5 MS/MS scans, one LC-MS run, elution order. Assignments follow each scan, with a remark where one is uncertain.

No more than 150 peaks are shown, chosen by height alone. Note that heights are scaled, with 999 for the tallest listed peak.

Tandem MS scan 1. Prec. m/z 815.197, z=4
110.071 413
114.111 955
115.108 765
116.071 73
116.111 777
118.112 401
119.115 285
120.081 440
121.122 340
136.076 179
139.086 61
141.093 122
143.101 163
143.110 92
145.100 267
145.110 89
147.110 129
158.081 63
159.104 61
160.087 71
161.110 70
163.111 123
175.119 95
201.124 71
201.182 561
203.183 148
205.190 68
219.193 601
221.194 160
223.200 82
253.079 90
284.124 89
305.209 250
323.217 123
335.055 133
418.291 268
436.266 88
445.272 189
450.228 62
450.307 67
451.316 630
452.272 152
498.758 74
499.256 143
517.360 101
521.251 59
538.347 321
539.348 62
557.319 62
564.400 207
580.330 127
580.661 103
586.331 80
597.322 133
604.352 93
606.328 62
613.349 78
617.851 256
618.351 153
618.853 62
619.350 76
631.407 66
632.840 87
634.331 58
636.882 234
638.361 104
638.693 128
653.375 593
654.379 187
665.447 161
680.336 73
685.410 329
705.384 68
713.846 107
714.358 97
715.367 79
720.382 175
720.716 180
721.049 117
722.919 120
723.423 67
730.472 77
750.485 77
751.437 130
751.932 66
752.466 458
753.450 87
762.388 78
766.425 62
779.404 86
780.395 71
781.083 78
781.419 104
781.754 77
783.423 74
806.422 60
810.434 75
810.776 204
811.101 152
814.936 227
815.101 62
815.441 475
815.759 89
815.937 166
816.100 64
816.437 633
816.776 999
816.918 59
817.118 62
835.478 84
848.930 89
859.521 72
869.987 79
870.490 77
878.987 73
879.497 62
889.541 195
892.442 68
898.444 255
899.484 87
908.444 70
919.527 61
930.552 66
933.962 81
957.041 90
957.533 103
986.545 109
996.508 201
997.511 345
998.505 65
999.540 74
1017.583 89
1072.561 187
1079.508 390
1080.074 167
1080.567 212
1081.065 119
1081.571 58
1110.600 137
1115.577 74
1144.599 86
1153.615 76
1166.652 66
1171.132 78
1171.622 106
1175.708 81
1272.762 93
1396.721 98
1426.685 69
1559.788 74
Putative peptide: [iTRAQ8plex]-GHTDSK[iTRAQ8plex]PLGPASVGMDISFVN[Deamidated]SK[iTRAQ8plex] [99%]
Modifications: an iTRAQ 8-plex tag on the N-terminus, an iTRAQ 8-plex tag on K6, deamidation on N21 and an iTRAQ 8-plex tag on K23 | Calculated mass: 3256.7530 Da | Matched intensity: 36% | Bonds covered: 11 of 22 | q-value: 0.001 | From protein: Glucosidase II subunit alpha (C7M84_001073, A0A3R7PRD0) | Protein positions: 206-228
Labelled peaks:
| m/z | ion |
|---|---|
| 451.316 | y1 |
| 538.347 | y2 |
| 653.375 | y3 |
| 986.545 | y6 |
| 617.851 | b6^2 |
| 722.919 | b8^2 |
| 751.437 | b9^2 |
| 835.478 | b11^2 |
| 557.319 | b11^3 |
| 878.987 | b12^2 |
| 586.331 | b12^3 |
| 957.041 | b14^2 |
| 638.361 | b14^3 |
| 1080.074 | b16^2 |
| 720.382 | b16^3 |
| 869.987 | b12-H2O^2 |
| 919.527 | b13-H2O^2 |
| 1171.132 | b18-H2O^2 |
| 730.472 | int. SK[iTRAQ8plex]PL |
| 110.071 | immonium H |
| 114.111 | reporter |
| 115.108 | reporter |
| 116.111 | reporter |
| 118.112 | reporter |
| 119.115 | reporter |
| 121.122 | reporter |
| 539.348 | y2 13C |
| 618.351 | b6^2 13C |
| 618.853 | b6^2 13C2 |
| 619.350 | b6^2 13C3 |
| 638.693 | b14^3 13C |
| 654.379 | y3 13C |
| 720.716 | b16^3 13C |
| 721.049 | b16^3 13C2 |
| 723.423 | b8^2 13C |
| 751.932 | b9^2 13C |
| 870.490 | b12-H2O^2 13C |
| 879.497 | b12^2 13C |
| 1080.567 | b16^2 13C |
| 1081.065 | b16^2 13C2 |
| 1081.571 | b16^2 13C3 |

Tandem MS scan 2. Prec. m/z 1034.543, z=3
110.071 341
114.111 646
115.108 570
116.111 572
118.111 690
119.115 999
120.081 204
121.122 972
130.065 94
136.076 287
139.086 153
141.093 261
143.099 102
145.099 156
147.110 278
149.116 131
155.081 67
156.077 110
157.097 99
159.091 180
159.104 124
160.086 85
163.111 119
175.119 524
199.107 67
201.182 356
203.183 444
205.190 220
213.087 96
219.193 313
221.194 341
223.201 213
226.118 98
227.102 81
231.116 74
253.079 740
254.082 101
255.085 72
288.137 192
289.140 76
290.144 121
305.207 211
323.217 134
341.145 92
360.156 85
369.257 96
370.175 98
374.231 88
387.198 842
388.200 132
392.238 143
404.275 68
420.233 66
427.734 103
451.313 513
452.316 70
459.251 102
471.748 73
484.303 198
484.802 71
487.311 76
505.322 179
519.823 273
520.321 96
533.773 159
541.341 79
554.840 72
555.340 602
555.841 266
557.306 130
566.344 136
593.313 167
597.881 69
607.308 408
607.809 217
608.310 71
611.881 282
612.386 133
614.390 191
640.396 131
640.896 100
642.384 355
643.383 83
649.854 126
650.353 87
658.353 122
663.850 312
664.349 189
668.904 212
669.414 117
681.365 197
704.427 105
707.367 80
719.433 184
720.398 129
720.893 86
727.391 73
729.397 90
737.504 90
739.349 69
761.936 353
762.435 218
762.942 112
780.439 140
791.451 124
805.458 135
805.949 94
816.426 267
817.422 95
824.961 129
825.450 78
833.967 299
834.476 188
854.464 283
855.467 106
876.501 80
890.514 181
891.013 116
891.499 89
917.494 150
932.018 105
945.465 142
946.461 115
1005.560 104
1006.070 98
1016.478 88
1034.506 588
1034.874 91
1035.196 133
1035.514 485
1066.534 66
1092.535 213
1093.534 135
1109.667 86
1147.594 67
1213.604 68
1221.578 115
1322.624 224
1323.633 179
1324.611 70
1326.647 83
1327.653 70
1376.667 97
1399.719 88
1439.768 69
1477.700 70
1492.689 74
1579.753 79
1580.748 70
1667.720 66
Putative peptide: [iTRAQ8plex]-K[iTRAQ8plex]TEAALGGADSGLTEFESATGIPN[Deamidated]R [98%]
Modifications: an iTRAQ 8-plex tag on the N-terminus, an iTRAQ 8-plex tag on K1 and deamidation on N24 | Calculated mass: 3100.6138 Da | Matched intensity: 46% | Bonds covered: 22 of 24 | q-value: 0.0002
Labelled peaks:
| m/z | ion |
|---|---|
| 175.119 | y1 |
| 290.144 | y2 |
| 387.198 | y3 |
| 557.306 | y5 |
| 658.353 | y6 |
| 729.397 | y7 |
| 816.426 | y8 |
| 945.465 | y9 |
| 1092.535 | y10 |
| 1221.578 | y11 |
| 1322.624 | y12 |
| 1579.753 | y15 |
| 737.504 | b1 |
| 369.257 | b1^2 |
| 484.303 | b3^2 |
| 519.823 | b4^2 |
| 1109.667 | b5 |
| 555.340 | b5^2 |
| 611.881 | b6^2 |
| 640.396 | b7^2 |
| 668.904 | b8^2 |
| 704.427 | b9^2 |
| 761.936 | b10^2 |
| 805.458 | b11^2 |
| 833.967 | b12^2 |
| 890.514 | b13^2 |
| 1005.560 | b15^2 |
| 370.175 | y3-NH3 |
| 824.961 | b12-H2O^2 |
| 825.450 | b12-NH3^2 |
| 932.018 | b14-H2O^2 |
| 114.111 | reporter |
| 115.108 | reporter |
| 116.111 | reporter |
| 118.111 | reporter |
| 119.115 | reporter |
| 121.122 | reporter |
| 388.200 | y3 13C |
| 484.802 | b3^2 13C |
| 520.321 | b4^2 13C |
| 555.841 | b5^2 13C |
| 612.386 | b6^2 13C |
| 640.896 | b7^2 13C |
| 762.435 | b10^2 13C |
| 762.942 | b10^2 13C2 |
| 817.422 | y8 13C |
| 834.476 | b12^2 13C |
| 891.013 | b13^2 13C |
| 946.461 | y9 13C |
| 1006.070 | b15^2 13C |
| 1093.534 | y10 13C |
| 1323.633 | y12 13C |
| 1580.748 | y15 13C |

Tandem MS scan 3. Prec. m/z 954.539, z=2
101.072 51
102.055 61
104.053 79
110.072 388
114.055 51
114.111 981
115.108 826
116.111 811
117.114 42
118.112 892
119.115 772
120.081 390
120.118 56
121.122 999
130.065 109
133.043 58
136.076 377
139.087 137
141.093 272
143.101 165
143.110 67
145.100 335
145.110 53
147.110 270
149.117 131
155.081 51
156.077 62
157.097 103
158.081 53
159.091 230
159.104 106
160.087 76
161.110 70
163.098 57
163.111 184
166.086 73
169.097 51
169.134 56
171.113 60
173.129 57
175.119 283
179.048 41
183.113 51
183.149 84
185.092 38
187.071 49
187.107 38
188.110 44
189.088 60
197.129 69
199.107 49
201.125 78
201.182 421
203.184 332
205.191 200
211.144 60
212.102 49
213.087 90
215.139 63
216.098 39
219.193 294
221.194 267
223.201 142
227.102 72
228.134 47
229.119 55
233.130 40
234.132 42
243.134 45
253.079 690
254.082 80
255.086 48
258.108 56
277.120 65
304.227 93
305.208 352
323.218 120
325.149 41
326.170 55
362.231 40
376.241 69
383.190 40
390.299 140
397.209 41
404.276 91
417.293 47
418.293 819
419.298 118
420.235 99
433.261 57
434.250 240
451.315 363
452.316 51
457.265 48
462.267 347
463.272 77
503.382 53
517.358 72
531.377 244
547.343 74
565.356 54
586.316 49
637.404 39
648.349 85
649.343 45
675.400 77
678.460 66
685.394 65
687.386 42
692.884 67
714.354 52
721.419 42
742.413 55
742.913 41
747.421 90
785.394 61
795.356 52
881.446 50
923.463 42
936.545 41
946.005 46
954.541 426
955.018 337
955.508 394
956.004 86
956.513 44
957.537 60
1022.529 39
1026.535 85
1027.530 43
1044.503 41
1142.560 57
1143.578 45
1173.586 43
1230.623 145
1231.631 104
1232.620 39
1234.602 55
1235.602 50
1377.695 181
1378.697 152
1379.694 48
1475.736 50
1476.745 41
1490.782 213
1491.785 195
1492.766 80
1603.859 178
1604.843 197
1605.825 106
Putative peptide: [iTRAQ8plex]-IIFGFAGLAHDSSIR [99%]
Modifications: an iTRAQ 8-plex tag on the N-terminus | Calculated mass: 1907.0572 Da | Matched intensity: 43% | Bonds covered: 8 of 14 | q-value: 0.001 | Cleavage: one end was not made by the enzyme
Labelled peaks:
| m/z | ion |
|---|---|
| 175.119 | y1 |
| 462.267 | y4 |
| 714.354 | y6 |
| 785.394 | y7 |
| 1026.535 | y10 |
| 1230.623 | y12 |
| 1377.695 | y13 |
| 1490.782 | y14 |
| 418.293 | b1 |
| 531.377 | b2 |
| 881.446 | y8-NH3 |
| 390.299 | a1 |
| 503.382 | a2 |
| 954.541 | p^2 |
| 110.072 | immonium H |
| 114.111 | reporter |
| 115.108 | reporter |
| 116.111 | reporter |
| 117.114 | reporter |
| 118.112 | reporter |
| 119.115 | reporter |
| 120.118 | reporter |
| 121.122 | reporter |
| 419.298 | b1 13C |
| 463.272 | y4 13C |
| 1027.530 | y10 13C |
| 1231.631 | y12 13C |
| 1378.697 | y13 13C |
| 1379.694 | y13 13C2 |
| 1491.785 | y14 13C |

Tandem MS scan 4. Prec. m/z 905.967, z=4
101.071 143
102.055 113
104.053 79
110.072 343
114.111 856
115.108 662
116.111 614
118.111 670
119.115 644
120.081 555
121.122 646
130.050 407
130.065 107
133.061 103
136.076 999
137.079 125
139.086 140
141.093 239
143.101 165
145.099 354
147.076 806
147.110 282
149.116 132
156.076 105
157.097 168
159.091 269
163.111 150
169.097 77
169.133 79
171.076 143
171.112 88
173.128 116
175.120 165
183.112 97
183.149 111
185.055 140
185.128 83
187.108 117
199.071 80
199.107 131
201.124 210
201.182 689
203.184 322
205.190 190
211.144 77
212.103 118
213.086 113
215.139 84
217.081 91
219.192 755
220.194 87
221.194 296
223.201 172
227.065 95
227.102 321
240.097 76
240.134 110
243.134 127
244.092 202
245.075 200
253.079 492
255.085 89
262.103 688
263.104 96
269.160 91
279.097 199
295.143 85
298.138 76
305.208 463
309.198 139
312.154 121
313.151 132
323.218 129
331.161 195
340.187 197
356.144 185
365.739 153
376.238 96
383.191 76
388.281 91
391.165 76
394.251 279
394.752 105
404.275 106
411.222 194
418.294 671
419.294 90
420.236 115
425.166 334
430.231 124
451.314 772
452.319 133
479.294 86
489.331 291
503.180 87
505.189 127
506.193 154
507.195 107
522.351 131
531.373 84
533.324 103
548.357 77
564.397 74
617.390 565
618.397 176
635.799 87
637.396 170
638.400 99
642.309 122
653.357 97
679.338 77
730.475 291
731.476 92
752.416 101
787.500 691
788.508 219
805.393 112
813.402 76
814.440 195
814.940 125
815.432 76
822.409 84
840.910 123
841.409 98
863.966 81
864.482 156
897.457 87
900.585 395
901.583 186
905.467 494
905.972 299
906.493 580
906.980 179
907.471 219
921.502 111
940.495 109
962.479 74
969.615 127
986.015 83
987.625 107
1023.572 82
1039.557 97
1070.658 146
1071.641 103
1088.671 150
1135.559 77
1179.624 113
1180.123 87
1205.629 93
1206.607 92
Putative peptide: [iTRAQ8plex]-LAQLGISTPEEM[Oxidation]GYDK[iTRAQ8plex]PELALESVYDQ [65%] / [iTRAQ8plex]-LAQLGISTP[Oxidation]EEMGYDK[iTRAQ8plex]PELALESVYDQ [20%] / other [15%]
Labelled peaks, assuming the first:
| m/z | ion |
|---|---|
| 147.076 | y1 |
| 262.103 | y2 |
| 425.166 | y3 |
| 418.294 | b1 |
| 489.331 | b2 |
| 617.390 | b3 |
| 730.475 | b4 |
| 787.500 | b5 |
| 900.585 | b6 |
| 987.625 | b7 |
| 1088.671 | b8 |
| 1179.624 | b16^2 |
| 130.050 | y1-NH3 |
| 244.092 | y2-H2O |
| 245.075 | y2-NH3 |
| 897.457 | y13-NH3^2 |
| 969.615 | b7-H2O |
| 1070.658 | b8-H2O |
| 1071.641 | b8-NH3 |
| 905.972 | p^4 |
| 340.187 | int. PEL |
| 356.144 | int. PEE |
| 411.222 | int. PELA |
| 503.180 | int. PEEM[Oxidation] |
| 101.071 | immonium Q |
| 102.055 | immonium E |
| 104.053 | immonium M |
| 136.076 | immonium Y |
| 114.111 | reporter |
| 115.108 | reporter |
| 116.111 | reporter |
| 118.111 | reporter |
| 119.115 | reporter |
| 121.122 | reporter |
| 137.079 | immonium Y 13C |
| 263.104 | y2 13C |
| 419.294 | b1 13C |
| 618.397 | b3 13C |
| 731.476 | b4 13C |
| 788.508 | b5 13C |
| 901.583 | b6 13C |
| 1180.123 | b16^2 13C |

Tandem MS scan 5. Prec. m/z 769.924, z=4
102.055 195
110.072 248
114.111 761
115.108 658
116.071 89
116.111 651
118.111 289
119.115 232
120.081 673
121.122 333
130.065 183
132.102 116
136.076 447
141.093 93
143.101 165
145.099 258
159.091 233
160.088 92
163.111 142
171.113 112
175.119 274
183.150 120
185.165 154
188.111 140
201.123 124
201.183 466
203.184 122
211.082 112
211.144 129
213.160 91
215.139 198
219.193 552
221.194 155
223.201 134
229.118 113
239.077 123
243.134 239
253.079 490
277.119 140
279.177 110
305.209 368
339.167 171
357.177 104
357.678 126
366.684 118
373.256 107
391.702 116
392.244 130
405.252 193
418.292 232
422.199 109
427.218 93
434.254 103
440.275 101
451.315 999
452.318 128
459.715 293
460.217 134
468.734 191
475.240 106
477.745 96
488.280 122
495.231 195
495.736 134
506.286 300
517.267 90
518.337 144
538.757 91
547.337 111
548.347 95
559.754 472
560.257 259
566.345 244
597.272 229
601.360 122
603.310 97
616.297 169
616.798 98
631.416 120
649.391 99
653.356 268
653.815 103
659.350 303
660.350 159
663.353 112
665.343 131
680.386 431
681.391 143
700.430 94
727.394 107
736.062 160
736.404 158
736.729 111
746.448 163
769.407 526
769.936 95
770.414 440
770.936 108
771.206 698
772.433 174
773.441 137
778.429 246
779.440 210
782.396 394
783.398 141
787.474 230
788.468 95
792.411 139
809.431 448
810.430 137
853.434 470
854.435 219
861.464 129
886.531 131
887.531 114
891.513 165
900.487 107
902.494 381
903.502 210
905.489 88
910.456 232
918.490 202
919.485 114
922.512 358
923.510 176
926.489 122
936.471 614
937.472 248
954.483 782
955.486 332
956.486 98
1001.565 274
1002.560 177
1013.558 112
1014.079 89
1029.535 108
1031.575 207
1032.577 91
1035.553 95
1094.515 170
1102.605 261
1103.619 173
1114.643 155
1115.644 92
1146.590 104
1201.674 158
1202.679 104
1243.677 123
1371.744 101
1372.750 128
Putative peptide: [iTRAQ8plex]-SNFEATPPPILIDNGLAVLENDK[iTRAQ8plex] selected as M+1 [90%] / [iTRAQ8plex]-SNFEATPPPILIDN[Deamidated]GLAVLENDK[iTRAQ8plex] [10%]
Modifications: an iTRAQ 8-plex tag on the N-terminus and an iTRAQ 8-plex tag on K23 | Calculated mass: 3074.6749 Da | Matched intensity: 36% | Bonds covered: 11 of 22 | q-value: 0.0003 | From protein: Chloride intracellular channel (C7M84_019937, A0A423SDD3) | Protein positions: 15-37
Labelled peaks, assuming the first:
| m/z | ion |
|---|---|
| 451.315 | y1 |
| 566.345 | y2 |
| 680.386 | y3 |
| 809.431 | y4 |
| 922.512 | y5 |
| 392.244 | b1 |
| 506.286 | b2 |
| 653.356 | b3 |
| 782.396 | b4 |
| 853.434 | b5 |
| 954.483 | b6 |
| 663.353 | y3-NH3 |
| 792.411 | y4-NH3 |
| 905.489 | y5-NH3 |
| 488.280 | b2-H2O |
| 936.471 | b6-H2O |
| 926.489 | a6 |
| 339.167 | int. LEN-H2O |
| 357.177 | int. LEN |
| 405.252 | int. PPPI |
| 631.416 | int. PPPILI |
| 649.391 | int. PPILID |
| 102.055 | immonium E |
| 114.111 | reporter |
| 115.108 | reporter |
| 116.111 | reporter |
| 118.111 | reporter |
| 119.115 | reporter |
| 121.122 | reporter |
| 452.318 | y1 13C |
| 681.391 | y3 13C |
| 783.398 | b4 13C |
| 810.430 | y4 13C |
| 854.435 | b5 13C |
| 923.510 | y5 13C |
| 937.472 | b6-H2O 13C |
| 955.486 | b6 13C |
| 956.486 | b6 13C2 |

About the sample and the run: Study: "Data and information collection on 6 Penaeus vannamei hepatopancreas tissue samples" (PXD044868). Sample from Penaeus vannamei. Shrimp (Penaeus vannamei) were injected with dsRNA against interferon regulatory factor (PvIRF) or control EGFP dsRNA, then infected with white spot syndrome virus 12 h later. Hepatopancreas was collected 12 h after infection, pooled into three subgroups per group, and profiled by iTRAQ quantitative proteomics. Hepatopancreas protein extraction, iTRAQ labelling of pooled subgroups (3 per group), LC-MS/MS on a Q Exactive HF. Sample conditions: material: hepatopancreas; treatment: white spot syndrome virus infection; time: 12 h post infection. Digestion enzyme: trypsin. Mass spectrometer: Q Exactive HF.